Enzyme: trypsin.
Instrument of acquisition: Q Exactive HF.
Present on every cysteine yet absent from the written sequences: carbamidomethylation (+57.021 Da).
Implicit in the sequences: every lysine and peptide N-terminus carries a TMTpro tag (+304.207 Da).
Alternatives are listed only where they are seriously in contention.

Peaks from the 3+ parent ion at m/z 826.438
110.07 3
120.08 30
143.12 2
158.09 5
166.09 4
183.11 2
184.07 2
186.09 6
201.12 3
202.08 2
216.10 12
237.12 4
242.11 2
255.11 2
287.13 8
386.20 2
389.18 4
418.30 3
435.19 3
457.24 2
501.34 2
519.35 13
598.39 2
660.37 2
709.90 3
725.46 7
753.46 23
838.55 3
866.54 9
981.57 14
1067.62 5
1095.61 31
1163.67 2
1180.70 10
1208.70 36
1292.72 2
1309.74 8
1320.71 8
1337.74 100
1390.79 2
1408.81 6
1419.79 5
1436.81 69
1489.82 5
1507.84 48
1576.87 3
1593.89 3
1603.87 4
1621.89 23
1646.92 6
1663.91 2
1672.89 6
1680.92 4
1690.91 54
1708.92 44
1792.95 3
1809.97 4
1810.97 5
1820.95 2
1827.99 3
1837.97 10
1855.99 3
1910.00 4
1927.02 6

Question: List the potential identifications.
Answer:
1. LTPHIDNLEVANSFAVTNAF, 0.99

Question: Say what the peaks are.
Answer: y1 at 166.09; y2 at 237.12; b1 at 418.30; b2 at 519.35; b4 at 753.46; b5 at 866.54; b6 at 981.57; b7 at 1095.61; b8 at 1208.70; b9 at 1337.74; b10 at 1436.81; b11 at 1507.84; b12 at 1621.89; b13 at 1708.92; b14 at 1855.99; b15 at 1927.02; y4-NH3 at 435.19; b2-H2O at 501.34; b3-H2O at 598.39; b9-NH3 at 1320.71; b9-H2O²⁺ at 660.37; b10-NH3 at 1419.79; b10-H2O²⁺ at 709.90; b11-H2O at 1489.82; b12-H2O at 1603.87; b13-H2O at 1690.91; b14-H2O at 1837.97; b15-NH3 at 1910.00; a4 at 725.46; a5 at 838.55; a7 at 1067.62; a8 at 1180.70; a9 at 1309.74; a10 at 1408.81; a12 at 1593.89; a13 at 1680.92; a14 at 1827.99; internal-AN-CO at 158.09; internal-VT-H2O at 183.11; internal-NS-H2O at 184.07; internal-AN at 186.09; internal-VT at 201.12; internal-NS at 202.08; internal-TN at 216.10; internal-TNA at 287.13; internal-AVTN at 386.20; immonium H at 110.07; immonium F at 120.08

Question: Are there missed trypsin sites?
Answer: No site was missed.